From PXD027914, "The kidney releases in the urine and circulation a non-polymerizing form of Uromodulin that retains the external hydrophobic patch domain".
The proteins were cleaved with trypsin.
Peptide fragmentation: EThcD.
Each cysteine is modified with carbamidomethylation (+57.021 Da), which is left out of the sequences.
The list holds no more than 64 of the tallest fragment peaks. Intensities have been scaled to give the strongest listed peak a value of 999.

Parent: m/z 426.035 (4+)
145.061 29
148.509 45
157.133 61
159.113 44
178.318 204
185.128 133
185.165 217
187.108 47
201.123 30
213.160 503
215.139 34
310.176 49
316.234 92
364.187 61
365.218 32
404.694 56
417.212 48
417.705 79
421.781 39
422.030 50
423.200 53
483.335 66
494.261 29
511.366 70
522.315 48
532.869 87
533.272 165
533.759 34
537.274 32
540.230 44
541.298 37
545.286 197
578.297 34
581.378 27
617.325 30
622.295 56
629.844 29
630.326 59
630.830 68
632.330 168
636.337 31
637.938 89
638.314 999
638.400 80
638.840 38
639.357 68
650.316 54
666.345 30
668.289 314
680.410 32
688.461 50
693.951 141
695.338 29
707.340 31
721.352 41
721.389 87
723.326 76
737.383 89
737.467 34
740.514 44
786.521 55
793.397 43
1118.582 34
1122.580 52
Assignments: 316.23: c3, 421.78: parent-NH3⁴⁺, 422.03: parent-NH3⁴⁺+i, 483.34: c9²⁺, 532.87: c10²⁺, 581.38: z11²⁺, 637.94: c12²⁺, 638.40: z6, 688.46: c13²⁺, 693.95: z13²⁺, 737.47: z7, 740.51: c7, 786.52: c15²⁺
Peptide call: KAVKPAKKPVLPTVPK [0.90]
Bonds covered: 8 of 15
Observed mass: 1700.111 Da
Order not shown by the fragments: K1-V3, K4-P5, A6-K7, K8-P9, L11-P12, V14-P15